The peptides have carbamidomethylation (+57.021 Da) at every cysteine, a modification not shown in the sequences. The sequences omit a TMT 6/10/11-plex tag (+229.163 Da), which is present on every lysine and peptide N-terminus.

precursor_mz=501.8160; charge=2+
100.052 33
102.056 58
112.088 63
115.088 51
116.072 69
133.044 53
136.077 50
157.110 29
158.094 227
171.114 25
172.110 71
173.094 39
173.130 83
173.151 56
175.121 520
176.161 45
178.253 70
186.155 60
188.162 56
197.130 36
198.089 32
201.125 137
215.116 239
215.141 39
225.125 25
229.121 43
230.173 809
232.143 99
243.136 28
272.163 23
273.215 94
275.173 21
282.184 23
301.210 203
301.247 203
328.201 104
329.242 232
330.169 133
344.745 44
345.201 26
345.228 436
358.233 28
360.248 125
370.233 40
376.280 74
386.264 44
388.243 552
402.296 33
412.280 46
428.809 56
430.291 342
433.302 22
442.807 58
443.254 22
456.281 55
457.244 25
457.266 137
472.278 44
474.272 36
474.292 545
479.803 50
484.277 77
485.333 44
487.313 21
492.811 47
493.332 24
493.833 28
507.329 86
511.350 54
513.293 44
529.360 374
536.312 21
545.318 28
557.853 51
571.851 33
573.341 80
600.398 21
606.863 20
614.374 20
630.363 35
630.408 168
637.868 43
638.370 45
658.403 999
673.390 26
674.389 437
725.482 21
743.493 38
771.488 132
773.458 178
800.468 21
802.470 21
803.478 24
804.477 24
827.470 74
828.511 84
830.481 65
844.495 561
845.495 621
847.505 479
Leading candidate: VTVEIGR, probability 0.99
Precursor mass error: +10.2 ppm; Bond coverage: 6 of 6; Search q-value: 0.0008; Order not fixed by the main ion series: none
Matched peaks: imm(E) at 102.056 | imm(R-NH3) at 112.088 | y1-H2O at 157.110 | y1-NH3 at 158.094 | y1 at 175.121 | y2-NH3 at 215.116 | whole tag at 230.173 | y2 at 232.143 | a1 at 301.247 | y3-NH3 at 328.201 | b1 at 329.242 | int(TVE) at 330.169 | y3 at 345.228 | a2 at 402.296 | b2-H2O at 412.280 | b2 at 430.291 | int(TVEI) at 443.254 | y4-NH3 at 457.244 | y4 at 474.272 | precursor-H2O++ at 492.811 | b3-H2O at 511.350 | b3 at 529.360 | y5 at 573.341 | a4 at 630.408 | b4 at 658.403 | y6 at 674.389 | a5 at 743.493 | b5 at 771.488 | b6 at 828.511

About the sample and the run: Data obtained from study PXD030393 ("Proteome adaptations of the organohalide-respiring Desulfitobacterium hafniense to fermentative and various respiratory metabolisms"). This sample is of Desulfitobacterium hafniense DCB-2 origin. Conditions of this sample: strain: DCB-2; material: cells; extract: OFF-Gel peptide fraction; fraction: 06. Digested with trypsin. The measurements used Orbitrap Fusion Lumos as the mass spectrometer and HCD for fragmentation.